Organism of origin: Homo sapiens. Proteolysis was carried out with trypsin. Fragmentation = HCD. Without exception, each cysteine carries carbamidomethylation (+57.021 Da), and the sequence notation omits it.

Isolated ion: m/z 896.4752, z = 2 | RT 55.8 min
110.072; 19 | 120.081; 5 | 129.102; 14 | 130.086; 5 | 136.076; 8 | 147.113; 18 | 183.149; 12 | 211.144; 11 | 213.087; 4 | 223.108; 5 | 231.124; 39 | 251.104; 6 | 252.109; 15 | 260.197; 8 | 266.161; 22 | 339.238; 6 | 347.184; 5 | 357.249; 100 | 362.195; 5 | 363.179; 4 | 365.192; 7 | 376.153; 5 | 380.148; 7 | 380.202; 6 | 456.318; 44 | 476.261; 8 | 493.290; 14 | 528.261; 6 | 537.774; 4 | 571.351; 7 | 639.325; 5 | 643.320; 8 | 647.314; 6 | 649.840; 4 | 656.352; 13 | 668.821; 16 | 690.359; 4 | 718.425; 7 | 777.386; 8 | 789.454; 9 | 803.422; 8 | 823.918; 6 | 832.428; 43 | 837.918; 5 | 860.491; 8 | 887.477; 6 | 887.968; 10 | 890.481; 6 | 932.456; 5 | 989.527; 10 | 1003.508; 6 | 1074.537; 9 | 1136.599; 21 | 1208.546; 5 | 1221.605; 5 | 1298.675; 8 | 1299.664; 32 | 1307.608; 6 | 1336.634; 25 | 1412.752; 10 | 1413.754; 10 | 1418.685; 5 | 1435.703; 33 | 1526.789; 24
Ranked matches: {"KHNLYFEAAFDVPLK": "near certain"}
Explained intensity: 83%
Bond coverage: 14 of 14
Source protein: Biotinidase (BTD, P43251)
Location: 212-226
Organism: Homo sapiens
Order not fixed by the main ion series: none
Peak identities: 110.072 (imm. H); 120.081 (imm. F); 129.102 (y1-H2O); 130.086 (y1-NH3); 136.076 (imm. Y); 147.113 (y1); 183.149 (PL-CO internal); 211.144 (PL internal); 252.109 (HN internal); 260.197 (y2); 266.161 (b2); 339.238 (y3-H2O); 357.249 (y3); 362.195 (b3-H2O); 363.179 (b3-NH3); 365.192 (HNL internal); 380.202 (b3); 456.318 (y4); 476.261 (b4-NH3); 493.290 (b4); 528.261 (HNLY internal); 537.774 (b9^2); 571.351 (y5); 639.325 (b5-NH3); 656.352 (b5); 668.821 (b11^2); 789.454 (y7); 803.422 (b6); 823.918 (y14-NH3^2); 832.428 (y14^2); 860.491 (y8); 887.477 (parent-H2O^2); 887.968 (parent-NH3^2); 932.456 (b7); 989.527 (y9); 1003.508 (b8); 1074.537 (b9); 1136.599 (y10); 1221.605 (b10); 1299.664 (y11); 1336.634 (b11); 1412.752 (y12); 1413.754 (y12 M+1); 1418.685 (b12-NH3); 1435.703 (b12); 1526.789 (y13)